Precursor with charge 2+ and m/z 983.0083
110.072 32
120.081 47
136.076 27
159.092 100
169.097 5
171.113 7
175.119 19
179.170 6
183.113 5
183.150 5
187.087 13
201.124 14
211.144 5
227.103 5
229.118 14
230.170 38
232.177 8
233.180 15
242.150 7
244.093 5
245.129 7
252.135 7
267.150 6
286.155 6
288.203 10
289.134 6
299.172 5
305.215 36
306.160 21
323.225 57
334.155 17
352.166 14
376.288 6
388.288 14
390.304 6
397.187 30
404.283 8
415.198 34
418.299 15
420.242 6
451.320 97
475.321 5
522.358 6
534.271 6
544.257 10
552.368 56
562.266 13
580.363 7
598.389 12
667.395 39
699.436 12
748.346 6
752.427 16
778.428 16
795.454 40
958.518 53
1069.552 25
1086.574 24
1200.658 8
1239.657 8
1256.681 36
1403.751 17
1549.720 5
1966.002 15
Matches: {"EVWFFGLQYQDTK[TMTpro]": "99%"}
Modifications: a TMTpro tag on K13
Formula: C88[13C]7H134N18[15N]2O25
Precursor error: +0.8 ppm
Source protein: Moesin (MSN, A0A9F2WEY8)
Location: 30-42
Observed mass: 1964.002 Da
Peak identities:
110.072 32 ?
120.081 47 Imm-F
136.076 27 Imm-Y
159.092 100 Imm-W
169.097 5 ?
171.113 7 internal GL
175.119 19 ?
179.170 6 ?
183.113 5 ?
183.150 5 ?
187.087 13 ?
201.124 14 a2
211.144 5 ?
227.103 5 ?
229.118 14 b2
230.170 38 ?
232.177 8 ?
233.180 15 ?
242.150 7 internal LQ
244.093 5 internal QD
245.129 7 ?
252.135 7 ?
267.150 6 ?
286.155 6 internal VW
288.203 10 ?
289.134 6 ?
299.172 5 internal GLQ
305.215 36 cleaved tag
306.160 21 internal WF-CO
323.225 57 ?
334.155 17 internal WF
352.166 14 internal FFG
376.288 6 ?
388.288 14 ?
390.304 6 ?
397.187 30 b3-H2O
404.283 8 ?
415.198 34 b3
418.299 15 ?
420.242 6 ?
451.320 97 y1
475.321 5 ?
522.358 6 ?
534.271 6 a4
544.257 10 b4-H2O
552.368 56 y2
562.266 13 b4
580.363 7 ?
598.389 12 ?
667.395 39 y3
699.436 12 ?
748.346 6 b6-H2O
752.427 16 ?
778.428 16 y4-NH3
795.454 40 y4
958.518 53 y5
1069.552 25 y6-NH3
1086.574 24 y6
1200.658 8 ?
1239.657 8 y8-NH3
1256.681 36 y8
1403.751 17 y9
1549.720 5 ?
1966.002 15 ?

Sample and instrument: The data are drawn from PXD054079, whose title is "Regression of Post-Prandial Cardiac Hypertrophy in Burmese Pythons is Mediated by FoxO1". organism=Python bivittatus. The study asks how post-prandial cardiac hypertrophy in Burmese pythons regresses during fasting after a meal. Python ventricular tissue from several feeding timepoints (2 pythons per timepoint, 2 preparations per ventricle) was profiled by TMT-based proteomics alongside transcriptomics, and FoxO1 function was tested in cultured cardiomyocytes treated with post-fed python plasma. Conditions of this sample: material: heart ventricle tissue; mixed: pooled feeding timepoints (TMT multiplex). Protease for the digest: trypsin. The peptides were measured on Q Exactive HF-X. Where isotope peaks gave a fragment's charge, it was converted to its singly charged m/z.